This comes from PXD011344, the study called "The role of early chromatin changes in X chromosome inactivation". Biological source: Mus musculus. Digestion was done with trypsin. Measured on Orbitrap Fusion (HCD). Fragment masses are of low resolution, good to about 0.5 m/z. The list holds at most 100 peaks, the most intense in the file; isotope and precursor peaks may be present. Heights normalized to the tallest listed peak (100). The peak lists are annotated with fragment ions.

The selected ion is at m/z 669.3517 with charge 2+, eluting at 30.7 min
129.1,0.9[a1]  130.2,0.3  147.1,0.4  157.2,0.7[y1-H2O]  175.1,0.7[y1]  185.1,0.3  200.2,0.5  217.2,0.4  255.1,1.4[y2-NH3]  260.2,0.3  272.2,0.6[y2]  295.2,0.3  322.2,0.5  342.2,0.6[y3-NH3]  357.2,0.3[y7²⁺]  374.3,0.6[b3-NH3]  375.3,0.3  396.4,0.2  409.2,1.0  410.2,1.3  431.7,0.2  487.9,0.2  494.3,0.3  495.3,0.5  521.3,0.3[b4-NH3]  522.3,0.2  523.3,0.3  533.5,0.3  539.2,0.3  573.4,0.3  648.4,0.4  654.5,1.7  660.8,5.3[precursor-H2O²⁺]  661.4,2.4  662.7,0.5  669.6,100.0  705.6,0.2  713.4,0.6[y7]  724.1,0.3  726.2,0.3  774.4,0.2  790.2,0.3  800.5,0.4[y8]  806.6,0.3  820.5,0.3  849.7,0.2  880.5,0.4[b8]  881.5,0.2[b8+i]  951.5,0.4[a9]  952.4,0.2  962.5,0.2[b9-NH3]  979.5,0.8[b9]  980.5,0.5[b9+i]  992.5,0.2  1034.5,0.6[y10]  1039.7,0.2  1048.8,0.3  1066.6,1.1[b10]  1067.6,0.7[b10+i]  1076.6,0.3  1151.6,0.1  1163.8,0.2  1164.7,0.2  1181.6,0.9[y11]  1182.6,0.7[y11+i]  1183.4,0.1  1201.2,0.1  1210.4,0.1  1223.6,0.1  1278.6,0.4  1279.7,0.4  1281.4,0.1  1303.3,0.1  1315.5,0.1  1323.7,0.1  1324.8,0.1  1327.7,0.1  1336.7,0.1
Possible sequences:
- RFSFSPSAVSPR | confident, 99%
Molecular formula: C60H92N18O17 | Monoisotopic mass: 1336.6888 Da | Error: +0.0 ppm | Intensity explained: 14% | Bond coverage: 8 of 11 | From protein: Pleckstrin homology domain-containing family G member 3 (Plekhg3, Q4VAC9) | Measured neutral mass: 1336.689 Da | Order taken from the database: S3-F4, P6-A8